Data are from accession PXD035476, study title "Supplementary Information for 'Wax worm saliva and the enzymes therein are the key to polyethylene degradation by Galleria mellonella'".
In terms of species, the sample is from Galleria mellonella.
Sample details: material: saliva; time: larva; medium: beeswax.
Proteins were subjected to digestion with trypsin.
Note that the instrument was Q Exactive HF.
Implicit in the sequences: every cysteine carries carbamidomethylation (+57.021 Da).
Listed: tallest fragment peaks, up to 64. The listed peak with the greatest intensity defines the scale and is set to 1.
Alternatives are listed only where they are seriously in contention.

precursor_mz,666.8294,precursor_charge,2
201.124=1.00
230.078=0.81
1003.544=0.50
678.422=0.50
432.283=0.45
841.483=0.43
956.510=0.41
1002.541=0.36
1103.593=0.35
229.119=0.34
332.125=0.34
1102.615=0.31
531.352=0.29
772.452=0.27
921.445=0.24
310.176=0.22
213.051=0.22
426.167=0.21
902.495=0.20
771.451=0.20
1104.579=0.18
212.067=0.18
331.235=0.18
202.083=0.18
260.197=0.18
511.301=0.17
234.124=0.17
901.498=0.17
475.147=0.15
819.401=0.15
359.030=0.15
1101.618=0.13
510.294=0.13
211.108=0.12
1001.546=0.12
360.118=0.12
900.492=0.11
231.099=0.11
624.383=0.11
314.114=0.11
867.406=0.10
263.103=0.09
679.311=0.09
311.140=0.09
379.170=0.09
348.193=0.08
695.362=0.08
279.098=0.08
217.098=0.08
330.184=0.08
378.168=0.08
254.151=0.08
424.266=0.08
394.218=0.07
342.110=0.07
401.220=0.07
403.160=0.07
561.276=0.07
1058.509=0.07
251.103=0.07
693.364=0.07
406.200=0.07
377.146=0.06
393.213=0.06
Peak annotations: 260.197 [y2 +LK]; 331.235 [y3 +A]; 432.283 [y4 +T]; 531.352 [y5 +V]; 678.422 [y6 +F]; 841.483 [y7 +Y]; 956.510 [y8 +D]; 230.078 [b2 +DN]; 377.146 [b3 +F]; 212.067 [b2-H2O]; 213.051 [b2-NH3]; 360.118 [b3-NH3]; 475.147 [b4-NH3]; 202.083 [a2]; 330.184 [int(FVT-H2O)]; 348.193 [int(FVT)]; 426.167 [int(FDY)]
Peptide: DNFDYFVTALK (99%)
PTMs: none
Formula: C63H89N13O19
Monoisotopic mass: 1331.6398 Da
Explained intensity: 36%
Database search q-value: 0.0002
Observed mass: 1331.644 Da
Stretches of unproven order: D1-N2, L10-K11